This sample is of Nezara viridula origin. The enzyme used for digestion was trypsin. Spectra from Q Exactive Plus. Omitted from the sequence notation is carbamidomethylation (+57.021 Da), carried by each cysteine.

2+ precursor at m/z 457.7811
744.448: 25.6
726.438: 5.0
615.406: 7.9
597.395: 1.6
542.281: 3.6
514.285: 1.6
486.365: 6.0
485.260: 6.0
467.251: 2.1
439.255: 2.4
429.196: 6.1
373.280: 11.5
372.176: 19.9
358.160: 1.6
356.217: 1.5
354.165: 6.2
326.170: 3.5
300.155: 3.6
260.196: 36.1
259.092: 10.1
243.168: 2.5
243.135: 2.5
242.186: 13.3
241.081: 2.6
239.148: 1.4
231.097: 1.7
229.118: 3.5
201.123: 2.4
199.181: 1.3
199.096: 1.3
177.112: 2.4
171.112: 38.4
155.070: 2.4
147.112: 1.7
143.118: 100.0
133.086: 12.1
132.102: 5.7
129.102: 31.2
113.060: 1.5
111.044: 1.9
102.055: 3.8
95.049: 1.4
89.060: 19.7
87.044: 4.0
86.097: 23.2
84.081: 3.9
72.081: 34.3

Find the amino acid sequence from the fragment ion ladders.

Precursor m/z 457.7811 at 2+ works out to 913.548 Da neutral mass.

y ladder, read from the C-terminal end, beginning with water plus a proton (19.018):
y1 132.102: +113.084 = L/I
y2 260.196: +128.094 = K
y3 373.280: +113.084 = L/I
y4 486.365: +113.085 = L/I
y5 615.406: +129.041 = E
y6 744.448: +129.042 = E
MH+ - last y ion: 170.11 = a gap that may be A + V, or G + L/I (this step gives no order)

The b-ion series, read from the N-terminus, with a start of 1.007 (one proton):
b2 171.112: +170.105 = a gap that may be A + V, or G + L/I (this step gives no order)
b3 300.155: +129.043 = E
b4 429.196: +129.041 = E
b5 542.281: +113.085 = L/I
Last b ion to MH+ minus water: 354.26 = a gap, left open

Reading, N- to C-terminus: (170.105 Da)EELLKL (unresolved stretches are given as masses). Any L could be I.

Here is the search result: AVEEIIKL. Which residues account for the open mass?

AV accounts for the 170.105 gap (calc. 170.106).
The peptide's calculated mass is 913.548 Da.

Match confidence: firm, 99%
Ion assignments: y1 132.102, y2 260.196, y3 373.280, y4 486.365, y5 615.406, y6 744.448, b2 171.112, b3 300.155, b4 429.196, b5 542.281, y2-H2O 242.186, y2-NH3 243.168, y5-H2O 597.395, y6-H2O 726.438, a2 143.118, a5 514.285, int. VE-CO 201.123, int. VE 229.118, int. EE-CO 231.097, int. EE-H2O 241.081, int. EI 243.135, int. EE 259.092, int. EEI-H2O 354.165, int. EII 356.217, int. VEE 358.160, int. EEI 372.176, int. EEII 485.260, V immonium 72.081, K-NH3 immonium 84.081, L/I immonium 86.097, E immonium 102.055